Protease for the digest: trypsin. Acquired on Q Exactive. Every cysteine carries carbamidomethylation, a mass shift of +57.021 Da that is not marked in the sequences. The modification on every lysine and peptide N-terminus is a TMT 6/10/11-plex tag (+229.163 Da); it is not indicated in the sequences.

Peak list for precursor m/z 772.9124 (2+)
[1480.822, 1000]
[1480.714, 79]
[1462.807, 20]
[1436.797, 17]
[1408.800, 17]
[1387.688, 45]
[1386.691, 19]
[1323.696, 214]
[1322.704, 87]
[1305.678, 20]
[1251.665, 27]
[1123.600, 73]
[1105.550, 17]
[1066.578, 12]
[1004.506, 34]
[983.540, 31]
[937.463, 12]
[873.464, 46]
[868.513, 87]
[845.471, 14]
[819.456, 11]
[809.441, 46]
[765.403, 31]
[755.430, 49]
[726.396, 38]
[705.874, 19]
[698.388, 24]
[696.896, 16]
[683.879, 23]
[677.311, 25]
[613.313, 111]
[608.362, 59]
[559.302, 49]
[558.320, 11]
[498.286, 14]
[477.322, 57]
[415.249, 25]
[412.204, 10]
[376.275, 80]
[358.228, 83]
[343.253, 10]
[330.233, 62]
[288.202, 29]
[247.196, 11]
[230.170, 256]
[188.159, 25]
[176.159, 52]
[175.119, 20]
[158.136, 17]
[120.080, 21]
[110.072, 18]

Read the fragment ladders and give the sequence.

Precursor at m/z 772.9124 and 2+, hence neutral mass 1543.810 Da.

y ladder as read from the C-terminus, with water plus a proton (19.018) as the base:
y1 376.275: +357.257 = K(+229.16)
y2 477.322: +101.047 = T
y3 608.362: +131.040 = M
y4 755.430: +147.068 = F
y5 868.513: +113.083 = L/I
y6 983.540: +115.027 = D
From the end of the y ladder to the whole peptide (MH+): 561.28 = a gap (residues unknown)

b-ion ladder, read starting at the N-terminus, from a single proton (1.007):
b1 358.228: +357.221 = Q with the terminal +229.16
b2 415.249: +57.021 = G
b4 677.311: +262.062 = a gap (could be D + M(+15.99), or M + M, in either order)
b6 937.463: +260.152 = a gap (could be F + L/I, in either order)
Final b -> MH+ less water: 589.34 = a gap (residues unknown)

From b 415.249, y 983.540 and the neutral mass: 147.04 = M(+15.99)

Calculated mass 1543.814 Da; matched peptide QGM[+15.9949]DLFMTK. The ladders do not distinguish L from I.

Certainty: 99%
Ions assigned:
* 120.080 = Imm-F
* 230.170 = tag ion
* 330.233 = a1
* 358.228 = b1
* 376.275 = y1
* 415.249 = b2
* 477.322 = y2
* 498.286 = b3-CH4SO
* 608.362 = y3
* 613.313 = b4-CH4SO
* 677.311 = b4
* 726.396 = b5-CH4SO
* 755.430 = y4
* 868.513 = y5
* 873.464 = b6-CH4SO
* 937.463 = b6
* 983.540 = y6
* 1004.506 = b7-CH4SO
* 1066.578 = y7-CH4SO
* 1105.550 = b8-CH4SO
* 1123.600 = y8-CH4SO